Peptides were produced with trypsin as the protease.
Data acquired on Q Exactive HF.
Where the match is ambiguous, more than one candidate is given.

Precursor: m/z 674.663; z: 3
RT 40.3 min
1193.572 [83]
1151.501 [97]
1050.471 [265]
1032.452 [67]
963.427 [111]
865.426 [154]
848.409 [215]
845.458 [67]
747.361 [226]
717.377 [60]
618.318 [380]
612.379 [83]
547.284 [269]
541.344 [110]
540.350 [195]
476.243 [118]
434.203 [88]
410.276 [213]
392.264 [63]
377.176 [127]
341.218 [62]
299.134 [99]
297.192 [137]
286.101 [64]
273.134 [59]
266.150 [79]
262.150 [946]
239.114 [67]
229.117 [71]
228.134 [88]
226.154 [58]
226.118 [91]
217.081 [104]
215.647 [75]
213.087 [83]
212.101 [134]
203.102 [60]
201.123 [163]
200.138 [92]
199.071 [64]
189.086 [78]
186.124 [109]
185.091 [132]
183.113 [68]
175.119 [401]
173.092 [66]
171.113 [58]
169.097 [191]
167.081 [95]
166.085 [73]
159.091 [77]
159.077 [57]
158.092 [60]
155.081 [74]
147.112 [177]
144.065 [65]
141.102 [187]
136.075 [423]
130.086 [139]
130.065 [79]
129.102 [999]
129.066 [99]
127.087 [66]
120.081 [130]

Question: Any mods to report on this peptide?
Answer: No, none to report.

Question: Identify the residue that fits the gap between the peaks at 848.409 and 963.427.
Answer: Taking the difference yields 115.018, in agreement with aspartate (D), residue mass 115.027.

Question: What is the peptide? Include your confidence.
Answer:
1. PAKLPSNYTSDTEAAVDSR	0.99

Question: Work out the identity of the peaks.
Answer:
* 262.15 = y2
* 136.08 = imm(Y)
* 175.12 = y1
* 618.32 = y6
* 547.28 = y5
* 1050.47 = y10
* 747.36 = y7
* 848.41 = y8
* 410.28 = b4
* 169.10 = b2
* 141.10 = a2
* 297.19 = b3
* 185.09 = PS internal
* 377.18 = y3
* 476.24 = y4
* 963.43 = y9
* 217.08 = DT internal
* 299.13 = PSN internal
* 167.08 = PS-H2O internal
* 200.14 = AK internal
* 189.09 = TS internal
* 1032.45 = y10-H2O
* 199.07 = DT-H2O internal
* 392.26 = b4-H2O
* 158.09 = y1-NH3
* 171.11 = AV internal